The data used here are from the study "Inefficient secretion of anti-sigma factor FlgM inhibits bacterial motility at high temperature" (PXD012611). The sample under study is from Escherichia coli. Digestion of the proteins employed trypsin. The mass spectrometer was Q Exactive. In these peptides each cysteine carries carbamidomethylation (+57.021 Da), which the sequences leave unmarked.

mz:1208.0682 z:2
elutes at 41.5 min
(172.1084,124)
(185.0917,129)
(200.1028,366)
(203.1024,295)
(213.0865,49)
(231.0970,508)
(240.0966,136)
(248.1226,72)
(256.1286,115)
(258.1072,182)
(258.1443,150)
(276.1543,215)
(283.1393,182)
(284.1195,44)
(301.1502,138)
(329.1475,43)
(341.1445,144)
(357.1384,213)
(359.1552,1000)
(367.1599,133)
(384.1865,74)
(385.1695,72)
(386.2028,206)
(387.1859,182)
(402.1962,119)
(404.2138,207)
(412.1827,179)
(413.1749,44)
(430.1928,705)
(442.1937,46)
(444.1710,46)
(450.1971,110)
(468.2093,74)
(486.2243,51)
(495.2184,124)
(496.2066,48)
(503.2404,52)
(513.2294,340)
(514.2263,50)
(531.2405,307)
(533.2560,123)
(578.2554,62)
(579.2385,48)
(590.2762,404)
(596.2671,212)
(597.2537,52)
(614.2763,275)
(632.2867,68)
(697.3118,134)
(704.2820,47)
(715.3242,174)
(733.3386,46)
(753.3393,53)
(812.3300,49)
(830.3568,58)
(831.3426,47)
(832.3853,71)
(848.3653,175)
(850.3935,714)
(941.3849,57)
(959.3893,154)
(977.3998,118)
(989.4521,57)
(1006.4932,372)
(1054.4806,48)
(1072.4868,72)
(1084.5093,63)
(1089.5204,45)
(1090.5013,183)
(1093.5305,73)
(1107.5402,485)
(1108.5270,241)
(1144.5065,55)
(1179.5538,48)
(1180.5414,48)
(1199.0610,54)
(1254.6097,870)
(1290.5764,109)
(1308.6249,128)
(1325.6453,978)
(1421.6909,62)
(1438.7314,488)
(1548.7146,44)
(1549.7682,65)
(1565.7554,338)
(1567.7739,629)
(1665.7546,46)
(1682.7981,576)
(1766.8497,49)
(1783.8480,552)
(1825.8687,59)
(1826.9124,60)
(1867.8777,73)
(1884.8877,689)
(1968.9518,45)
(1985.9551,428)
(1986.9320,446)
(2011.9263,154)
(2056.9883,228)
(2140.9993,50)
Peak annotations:
m/z 276.1543: y2
m/z 404.2138: y3
m/z 533.2560: y4
m/z 590.2762: y5
m/z 753.3393: y6
m/z 850.3935: y7
m/z 1006.4932: y8
m/z 1107.5402: y9
m/z 1254.6097: y10
m/z 1325.6453: y11
m/z 1438.7314: y12
m/z 1567.7739: y13
m/z 1682.7981: y14
m/z 1783.8480: y15
m/z 1884.8877: y16
m/z 1985.9551: y17
m/z 2056.9883: y18
m/z 231.0970: b2
m/z 359.1552: b3
m/z 430.1928: b4
m/z 531.2405: b5
m/z 632.2867: b6
m/z 733.3386: b7
m/z 848.3653: b8
m/z 977.3998: b9
m/z 1565.7554: b14
m/z 1825.8687: b16
m/z 2011.9263: b18
m/z 258.1443: y2-H2O
m/z 386.2028: y3-H2O
m/z 387.1859: y3-NH3
m/z 832.3853: y7-H2O
m/z 1089.5204: y9-H2O
m/z 1308.6249: y11-NH3
m/z 1421.6909: y12-NH3
m/z 1549.7682: y13-H2O
m/z 1867.8777: y16-NH3
m/z 1084.5093: y19-NH3²⁺
m/z 213.0865: b2-H2O
m/z 341.1445: b3-H2O
m/z 412.1827: b4-H2O
m/z 513.2294: b5-H2O
m/z 614.2763: b6-H2O
m/z 715.3242: b7-H2O
m/z 830.3568: b8-H2O
m/z 831.3426: b8-NH3
m/z 959.3893: b9-H2O
m/z 1072.4868: b10-H2O
m/z 1144.5065: b11-NH3
m/z 1290.5764: b12-H2O
m/z 1548.7146: b14-NH3
m/z 203.1024: a2
m/z 402.1962: a4
m/z 1199.0610: precursor-H2O²⁺
m/z 172.1084: internal QA-CO
m/z 200.1028: internal QA
m/z 240.0966: internal EQ-H2O
m/z 258.1072: internal EQ
m/z 283.1393: internal QAT-H2O
m/z 301.1502: internal QAT
m/z 329.1475: internal EQA
m/z 444.1710: internal GEQE
Proposed peptide: TEQATTTDELAFTRPYGEQEK [confident]
Chemical formula: C103H159N27O40
Precursor error: -0.8 ppm
Intensity explained: 82%
Bonds covered: 18 of 20
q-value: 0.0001
From protein: Malate synthase A (aceB, P08997)
Precursor neutral mass: 2414.122 Da